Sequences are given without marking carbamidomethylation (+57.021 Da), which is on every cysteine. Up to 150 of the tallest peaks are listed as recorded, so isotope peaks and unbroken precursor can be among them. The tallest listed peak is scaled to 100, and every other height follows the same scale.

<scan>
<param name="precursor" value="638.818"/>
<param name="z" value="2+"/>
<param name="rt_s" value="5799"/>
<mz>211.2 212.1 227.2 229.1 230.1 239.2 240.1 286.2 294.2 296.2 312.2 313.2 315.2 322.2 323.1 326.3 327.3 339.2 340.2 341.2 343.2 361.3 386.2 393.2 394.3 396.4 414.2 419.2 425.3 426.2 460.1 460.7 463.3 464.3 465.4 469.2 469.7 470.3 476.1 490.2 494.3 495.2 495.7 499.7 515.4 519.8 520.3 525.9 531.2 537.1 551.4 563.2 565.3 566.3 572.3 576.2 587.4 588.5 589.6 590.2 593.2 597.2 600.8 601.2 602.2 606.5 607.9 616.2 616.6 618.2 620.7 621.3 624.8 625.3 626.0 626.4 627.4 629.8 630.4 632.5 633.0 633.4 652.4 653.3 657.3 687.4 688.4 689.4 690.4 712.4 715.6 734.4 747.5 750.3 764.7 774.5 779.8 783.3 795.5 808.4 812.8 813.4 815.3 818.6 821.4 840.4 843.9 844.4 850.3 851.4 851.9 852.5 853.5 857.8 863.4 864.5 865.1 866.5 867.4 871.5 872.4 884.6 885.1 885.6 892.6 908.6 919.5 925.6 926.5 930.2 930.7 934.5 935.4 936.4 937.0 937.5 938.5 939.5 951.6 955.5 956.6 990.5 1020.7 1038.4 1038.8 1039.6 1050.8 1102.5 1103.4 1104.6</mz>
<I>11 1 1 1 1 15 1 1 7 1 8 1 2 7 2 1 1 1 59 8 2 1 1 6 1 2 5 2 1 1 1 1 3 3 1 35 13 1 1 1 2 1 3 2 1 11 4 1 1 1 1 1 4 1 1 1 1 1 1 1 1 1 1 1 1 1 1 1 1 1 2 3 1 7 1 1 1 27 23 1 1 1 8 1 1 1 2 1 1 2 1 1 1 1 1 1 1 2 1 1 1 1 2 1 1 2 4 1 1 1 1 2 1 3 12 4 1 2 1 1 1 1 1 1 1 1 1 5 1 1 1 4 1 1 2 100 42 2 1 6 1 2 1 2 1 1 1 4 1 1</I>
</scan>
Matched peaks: 937.5 y9, 340.2 b3, 938.5 y9 isotope, 469.2 y9 2+, 629.8 precursor-H2O 2+, 239.2 b2, 519.8 y10 2+, 211.2 a2, 312.2 a3, 652.4 y6, 625.3 b6, 393.2 y3, 955.5 b10, 565.3 y5, 1102.5 b11, 464.3 y4, 494.3 b5, 840.4 y8, 866.5 b9-H2O, 394.3 y3 isotope, 653.3 y6 isotope, 867.4 b9-H2O isotope, 1103.4 b11 isotope, 956.6 b10 isotope, 566.3 y5 isotope, 495.2 b5 isotope, 465.4 y4 isotope
Peptide: [+27.9949]-PLTPGMSTAAFR
Probability correct: 90%
Lower-ranked matches: n/a
Modified residues: formylation on the N-terminus | Intensity explained: 62% | Bonds covered: 10 of 11 | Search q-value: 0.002 | Source protein: Uncharacterized protein (AB1Y20_017598, A0AB34JKP4) | Taxon: Prymnesium parvum | Neutral mass: 1275.621 Da | Residues whose order the peaks leave open: P1-L2

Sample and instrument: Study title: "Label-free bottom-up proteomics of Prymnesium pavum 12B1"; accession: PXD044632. The sample was prepared from Prymnesium parvum. Conditions of this sample: strain: 12B1; material: lyophilized cell pellet; extract: tryptic peptides (urea/SDS lysate). The proteins underwent trypsin digestion. Fragment spectra were generated by CID and measured on Orbitrap Fusion. Fragment masses are of low resolution, good to about 0.5 m/z.